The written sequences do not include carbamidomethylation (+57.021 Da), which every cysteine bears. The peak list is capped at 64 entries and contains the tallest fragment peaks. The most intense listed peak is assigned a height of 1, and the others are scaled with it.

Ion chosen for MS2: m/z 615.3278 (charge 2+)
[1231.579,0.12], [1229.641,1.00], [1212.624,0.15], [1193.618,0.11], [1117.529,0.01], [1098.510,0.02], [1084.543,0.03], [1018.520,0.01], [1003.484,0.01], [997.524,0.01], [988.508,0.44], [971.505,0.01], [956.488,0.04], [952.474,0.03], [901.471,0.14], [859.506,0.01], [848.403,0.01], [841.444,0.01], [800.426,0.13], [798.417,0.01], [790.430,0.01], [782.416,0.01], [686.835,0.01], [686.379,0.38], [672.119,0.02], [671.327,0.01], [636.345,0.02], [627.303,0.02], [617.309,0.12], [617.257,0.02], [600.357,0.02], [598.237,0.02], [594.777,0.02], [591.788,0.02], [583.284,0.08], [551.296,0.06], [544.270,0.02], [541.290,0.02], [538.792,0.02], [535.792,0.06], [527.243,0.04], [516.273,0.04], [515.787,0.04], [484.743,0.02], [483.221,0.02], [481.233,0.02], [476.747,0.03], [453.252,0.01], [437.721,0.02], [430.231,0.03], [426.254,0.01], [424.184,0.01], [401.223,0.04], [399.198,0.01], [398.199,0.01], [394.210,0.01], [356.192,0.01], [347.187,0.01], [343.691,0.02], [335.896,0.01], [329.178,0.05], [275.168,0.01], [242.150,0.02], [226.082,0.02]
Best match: AGISTNPK(+72.02)NQK 85%
Molecular formula: C51H88N16O19
Intensity explained: 64%
Cleavages seen: 7 of 10
Source protein: Thioredoxin reductase 2, mitochondrial (Txnrd2, Q9JLT4)
Fragment assignments: 1229.641 prec | 988.508 y8 | 686.379 y5 | 901.471 y7 | 800.426 y6 | 551.296 y9++ | 329.178 b4 | 516.273 a6 | 527.243 b6-NH3 | 1084.543 y9-NH3 | 430.231 b5 | 242.150 b3 | 544.270 b6 | 343.691 y5++ | 275.168 y2 | 841.444 b8

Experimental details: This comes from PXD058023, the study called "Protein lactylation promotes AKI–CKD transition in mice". The sample originates from Mus musculus. Sample conditions: material: kidney. Digestion enzyme: trypsin. Recorded on timsTOF Pro. Note that fragments of known charge are reported as if singly charged.